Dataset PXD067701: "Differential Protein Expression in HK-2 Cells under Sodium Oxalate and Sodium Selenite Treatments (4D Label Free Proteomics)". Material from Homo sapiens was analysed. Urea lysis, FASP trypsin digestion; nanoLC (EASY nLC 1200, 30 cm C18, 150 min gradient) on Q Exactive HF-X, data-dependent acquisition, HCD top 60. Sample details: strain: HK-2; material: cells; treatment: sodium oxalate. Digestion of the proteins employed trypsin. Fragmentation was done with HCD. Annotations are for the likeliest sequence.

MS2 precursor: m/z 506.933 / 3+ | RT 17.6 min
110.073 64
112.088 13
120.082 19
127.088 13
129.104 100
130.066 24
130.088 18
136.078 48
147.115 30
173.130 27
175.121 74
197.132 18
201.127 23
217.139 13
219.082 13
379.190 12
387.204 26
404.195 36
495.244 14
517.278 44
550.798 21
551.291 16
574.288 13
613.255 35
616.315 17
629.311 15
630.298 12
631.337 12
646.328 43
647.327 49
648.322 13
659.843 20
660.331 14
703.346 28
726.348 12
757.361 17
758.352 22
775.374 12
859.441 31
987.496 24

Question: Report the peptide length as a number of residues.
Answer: It has 13 residues.

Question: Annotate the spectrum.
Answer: [(175.121, "y1"), (387.204, "y3"), (859.441, "y7"), (987.496, "y8"), (550.798, "y9^2+"), (616.315, "y10^2+"), (659.843, "y11^2+"), (703.346, "y12^2+"), (201.127, "b2"), (173.130, "a2"), (112.088, "imm R-NH3")]

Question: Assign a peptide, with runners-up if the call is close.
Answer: ISSMIQSQEKPDR [99%]

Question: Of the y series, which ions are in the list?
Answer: y1, y3, y7, y8, y9, y10, y11 and y12.

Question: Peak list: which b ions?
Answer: b2.